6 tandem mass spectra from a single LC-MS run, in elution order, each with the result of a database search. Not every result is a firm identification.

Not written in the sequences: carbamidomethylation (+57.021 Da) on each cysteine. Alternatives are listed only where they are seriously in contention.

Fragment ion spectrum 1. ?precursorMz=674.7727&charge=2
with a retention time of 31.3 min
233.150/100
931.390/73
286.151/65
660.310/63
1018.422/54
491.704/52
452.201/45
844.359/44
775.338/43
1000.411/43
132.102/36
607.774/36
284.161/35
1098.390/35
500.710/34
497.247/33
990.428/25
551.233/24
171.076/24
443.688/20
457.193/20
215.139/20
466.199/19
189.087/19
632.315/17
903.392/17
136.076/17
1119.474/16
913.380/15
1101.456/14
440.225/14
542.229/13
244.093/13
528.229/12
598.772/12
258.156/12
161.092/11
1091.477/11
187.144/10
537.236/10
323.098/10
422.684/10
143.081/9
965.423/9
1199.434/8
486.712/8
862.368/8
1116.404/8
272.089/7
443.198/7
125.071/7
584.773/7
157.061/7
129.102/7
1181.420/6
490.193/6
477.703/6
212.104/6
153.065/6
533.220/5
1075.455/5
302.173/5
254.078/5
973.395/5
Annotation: 132.102 [y(1)] | 136.076 [Imm-Y] | 161.092 [internal-ST-CO] | 171.076 [internal-ST-H2O] | 189.087 [internal-ST] | 212.104 [internal-PGG] | 215.139 [y(2)-H2O] | 233.150 [y(2)] | 258.156 [a(2)] | 286.151 [b(2)] | 302.173 [y(3)-H2O] | 422.684 [b(8)-H3PO4^2] | 440.225 [b(4)] | 466.199 [b(9)-H3PO4^2] | 490.193 [internal-PGGYD] | 497.247 [b(5)] | 632.315 [a(6)] | 660.310 [b(6)] | 775.338 [b(7)] | 844.359 [b(8)-H3PO4] | 931.390 [b(9)-H3PO4] | 965.423 [y(10)-H3PO4] | 1018.422 [b(10)-H3PO4] | 1098.390 [b(10)-H2O] | 1116.404 [b(10)] | 1119.474 [b(11)-H3PO4] | 1199.434 [b(11)-H2O]
What it could be:
#1 REPGGYDS[+79.9663]SSTL	55%
#2 REPGGYDSS[+79.9663]STL	45%
Too few site-determining ions to place the modification firmly.

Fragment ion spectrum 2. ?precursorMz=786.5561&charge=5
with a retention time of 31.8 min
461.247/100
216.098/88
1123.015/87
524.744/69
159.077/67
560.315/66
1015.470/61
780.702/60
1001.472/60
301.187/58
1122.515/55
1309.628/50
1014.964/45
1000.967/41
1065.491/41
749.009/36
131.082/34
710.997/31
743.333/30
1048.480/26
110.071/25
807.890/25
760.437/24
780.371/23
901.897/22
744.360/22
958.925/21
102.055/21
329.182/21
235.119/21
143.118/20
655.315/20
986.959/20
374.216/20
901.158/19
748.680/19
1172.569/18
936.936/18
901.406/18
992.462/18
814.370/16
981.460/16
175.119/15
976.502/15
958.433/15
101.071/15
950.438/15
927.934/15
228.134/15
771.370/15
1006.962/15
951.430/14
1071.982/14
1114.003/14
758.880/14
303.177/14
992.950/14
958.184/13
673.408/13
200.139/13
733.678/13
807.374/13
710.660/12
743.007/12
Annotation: 101.071 [Imm-Q] | 102.055 [Imm-E] | 175.119 [y(1)] | 303.177 [y(2)] | 461.247 [y(4)] | 744.360 [y(7)-NH3]
What it could be:
#1 DDDAVFPETAQQDFQLSSGSPPEM[+15.9949]VQMISQATASQR picked at isotope +1	30%
#2 GQASSAVSDRGHRGSSGSQASDSEGHSENSDTQSVSGHGK picked at isotope +1	15%
#3 M[+15.9949]QSFREQSSYHGNQQSYPQEVHGSSRLEEFSPR	10%
Another sequence also explains some of the peaks.

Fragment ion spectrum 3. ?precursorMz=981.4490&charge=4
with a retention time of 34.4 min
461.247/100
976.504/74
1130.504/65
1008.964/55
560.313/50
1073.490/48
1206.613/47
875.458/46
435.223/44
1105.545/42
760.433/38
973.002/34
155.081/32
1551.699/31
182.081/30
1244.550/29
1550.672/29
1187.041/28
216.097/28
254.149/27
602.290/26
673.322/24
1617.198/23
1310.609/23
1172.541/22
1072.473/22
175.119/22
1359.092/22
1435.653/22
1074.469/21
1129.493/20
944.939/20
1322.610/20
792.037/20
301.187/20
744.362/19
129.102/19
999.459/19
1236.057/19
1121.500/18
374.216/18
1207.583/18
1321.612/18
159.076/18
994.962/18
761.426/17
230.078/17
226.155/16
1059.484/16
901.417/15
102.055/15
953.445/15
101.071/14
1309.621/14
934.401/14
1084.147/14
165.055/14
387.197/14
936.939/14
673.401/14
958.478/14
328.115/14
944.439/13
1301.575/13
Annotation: 101.071 [Imm-Q] | 102.055 [Imm-E] | 159.076 [b(2)] | 175.119 [y(1)] | 216.097 [b(3)] | 230.078 [internal-DN] | 374.216 [y(3)] | 461.247 [y(4)] | 560.313 [y(5)] | 673.401 [y(6)] | 744.362 [b(8)] | 760.433 [y(7)] | 875.458 [y(8)] | 901.417 [b(19)^2] | 944.939 [b(20)^2] | 958.478 [y(9)-H2O] | 976.504 [y(9)] | 1008.964 [b(21)^2] | 1073.490 [b(22)^2] | 1084.147 [b(32)^3] | 1105.545 [y(10)] | 1121.500 [b(23)-H2O^2] | 1130.504 [b(23)^2] | 1187.041 [b(24)^2] | 1206.613 [y(11)] | 1236.057 [b(25)-NH3^2] | 1244.550 [b(25)^2] | 1301.575 [b(26)^2] | 1309.621 [b(13)] | 1321.612 [y(12)] | 1322.610 [y(12)+i] | 1359.092 [b(27)^2] | 1435.653 [y(13)] | 1550.672 [y(14)] | 1617.198 [b(32)-NH3^2]
What it could be:
#1 TGGIGDSRPPSFHP[+15.9949]HAGGGSQENLDNDTETDSLVSAQR	55%
#2 TGGIGDSRP[+15.9949]PSFHPHAGGGSQENLDNDTETDSLVSAQR	5%
#3 TGGIGDSRPP[+15.9949]SFHPHAGGGSQENLDNDTETDSLVSAQR	5%
Too few site-determining ions to place the modification firmly.

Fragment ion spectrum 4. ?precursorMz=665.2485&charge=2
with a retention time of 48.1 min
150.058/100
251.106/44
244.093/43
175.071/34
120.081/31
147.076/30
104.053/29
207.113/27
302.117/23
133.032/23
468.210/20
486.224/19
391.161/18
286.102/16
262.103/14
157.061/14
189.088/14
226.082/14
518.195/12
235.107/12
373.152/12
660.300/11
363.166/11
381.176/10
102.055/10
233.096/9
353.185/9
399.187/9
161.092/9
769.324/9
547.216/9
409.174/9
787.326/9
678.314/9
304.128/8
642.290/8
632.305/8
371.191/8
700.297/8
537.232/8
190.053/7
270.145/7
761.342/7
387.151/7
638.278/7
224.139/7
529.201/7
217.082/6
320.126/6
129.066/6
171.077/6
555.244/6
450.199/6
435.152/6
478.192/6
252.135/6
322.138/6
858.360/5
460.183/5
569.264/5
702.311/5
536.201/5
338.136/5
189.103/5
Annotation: 104.053 [Imm-M] | 120.081 [Imm-F] | 147.076 [a(2)] | 150.058 [y(1)] | 157.061 [b(2)-H2O] | 161.092 [internal-ST-CO] | 171.077 [internal-ST-H2O] | 175.071 [b(2)] | 189.088 [internal-ST] | 207.113 [internal-SF-CO] | 233.096 [y(2)-H2O] | 235.107 [internal-SF] | 244.093 [b(3)-H2O] | 251.106 [y(2)] | 262.103 [b(3)] | 304.128 [internal-SSF-H2O] | 320.126 [y(3)-H2O] | 322.138 [internal-SSF] | 338.136 [y(3)] | 381.176 [a(4)] | 391.161 [b(4)-H2O] | 409.174 [b(4)] | 435.152 [y(4)-H2O] | 478.192 [b(5)-H2O] | 536.201 [y(5)-H3PO4] | 678.314 [b(7)-H2O]
What it could be:
#1 SSSFSSIT[+79.9663]DSTM	35%
#2 SSSFSS[+79.9663]ITDSTM	30%
#3 SSSFSSITDS[+79.9663]TM	15%
#4 SSSFS[+79.9663]SITDSTM	5%
Too few site-determining ions to place the modification firmly.

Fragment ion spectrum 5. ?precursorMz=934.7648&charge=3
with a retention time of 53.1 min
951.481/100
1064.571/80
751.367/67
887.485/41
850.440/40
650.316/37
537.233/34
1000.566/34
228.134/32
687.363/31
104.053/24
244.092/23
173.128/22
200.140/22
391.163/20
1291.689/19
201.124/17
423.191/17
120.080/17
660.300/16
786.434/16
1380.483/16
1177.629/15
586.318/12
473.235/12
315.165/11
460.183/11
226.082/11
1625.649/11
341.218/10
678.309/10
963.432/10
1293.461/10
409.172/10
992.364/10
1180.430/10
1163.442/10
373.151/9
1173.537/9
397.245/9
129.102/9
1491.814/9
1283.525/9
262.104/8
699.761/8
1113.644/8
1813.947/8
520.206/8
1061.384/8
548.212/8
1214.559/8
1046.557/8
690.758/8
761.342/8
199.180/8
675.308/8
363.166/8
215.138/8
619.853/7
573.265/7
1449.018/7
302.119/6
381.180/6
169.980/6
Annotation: 104.053 [Imm-M] | 120.080 [Imm-F] | 129.102 [y(1)-H2O] | 173.128 [internal-SL-CO] | 200.140 [internal-LN-CO] | 201.124 [internal-SL] | 215.138 [internal-IT] | 228.134 [internal-LN] | 244.092 [b(3)-H2O] | 262.104 [b(3)] | 315.165 [internal-SLN] | 341.218 [internal-LNI] | 381.180 [a(4)] | 391.163 [b(4)-H2O] | 409.172 [b(4)] | 423.191 [y(3)] | 473.235 [y(4)-CH4SO] | 520.206 [y(4)-NH3] | 537.233 [y(4)] | 586.318 [y(5)-CH4SO] | 650.316 [y(5)] | 678.309 [b(7)-H3PO4] | 687.363 [y(6)-CH4SO] | 751.367 [y(6)] | 786.434 [y(7)-CH4SO] | 850.440 [y(7)] | 887.485 [y(8)-CH4SO] | 951.481 [y(8)] | 992.364 [b(9)] | 1000.566 [y(9)-CH4SO] | 1046.557 [y(9)-H2O] | 1061.384 [b(10)-H2O] | 1064.571 [y(9)] | 1180.430 [b(11)] | 1291.689 [y(11)] | 1293.461 [b(12)-H2O] | 1380.483 [b(13)-H2O] | 1491.814 [y(13)] | 1625.649 [b(15)]
What it could be:
#1 SSSFSS[+79.9663]ITDSTMSLNIITVTLNM[+15.9949]EK	55%
#2 SSSFS[+79.9663]SITDSTMSLNIITVTLNM[+15.9949]EK	20%
#3 SSSFSSIT[+79.9663]DSTMSLNIITVTLNM[+15.9949]EK	15%
Too few site-determining ions to place the modification firmly.

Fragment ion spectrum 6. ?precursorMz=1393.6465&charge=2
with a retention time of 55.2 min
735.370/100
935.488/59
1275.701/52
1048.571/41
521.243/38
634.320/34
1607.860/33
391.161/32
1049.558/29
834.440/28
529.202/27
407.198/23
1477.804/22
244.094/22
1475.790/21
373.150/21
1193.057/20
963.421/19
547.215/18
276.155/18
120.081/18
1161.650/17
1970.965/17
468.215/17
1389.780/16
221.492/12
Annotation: 120.081 [Imm-F] | 244.094 [b(3)-H2O] | 276.155 [y(2)] | 391.161 [b(4)-H2O] | 407.198 [y(3)] | 521.243 [y(4)] | 634.320 [y(5)] | 735.370 [y(6)] | 834.440 [y(7)] | 935.488 [y(8)] | 1048.571 [y(9)] | 1161.650 [y(10)] | 1275.701 [y(11)]
What it could be:
#1 SSSFSSITDS[+79.9663]TMSLNIITVTLNMEK	20%
#2 SSSFSS[+79.9663]ITDSTMSLNIITVTLNMEK	15%
#3 SSSFSSIT[+79.9663]DSTMSLNIITVTLNMEK	10%
#4 SSS[+79.9663]FSSITDSTMSLNIITVTLNMEK	10%
Too few site-determining ions to place the modification firmly.

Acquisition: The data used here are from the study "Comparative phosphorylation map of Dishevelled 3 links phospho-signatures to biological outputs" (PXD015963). Sample source (organism): Homo sapiens. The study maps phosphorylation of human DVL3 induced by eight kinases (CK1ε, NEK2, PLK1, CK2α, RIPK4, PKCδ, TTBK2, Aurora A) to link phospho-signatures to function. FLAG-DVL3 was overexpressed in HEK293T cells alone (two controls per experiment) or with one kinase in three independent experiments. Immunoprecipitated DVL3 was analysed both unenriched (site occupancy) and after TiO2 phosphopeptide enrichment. The peptides result from digestion with trypsin. Data were collected with HCD fragmentation on LTQ Orbitrap Elite.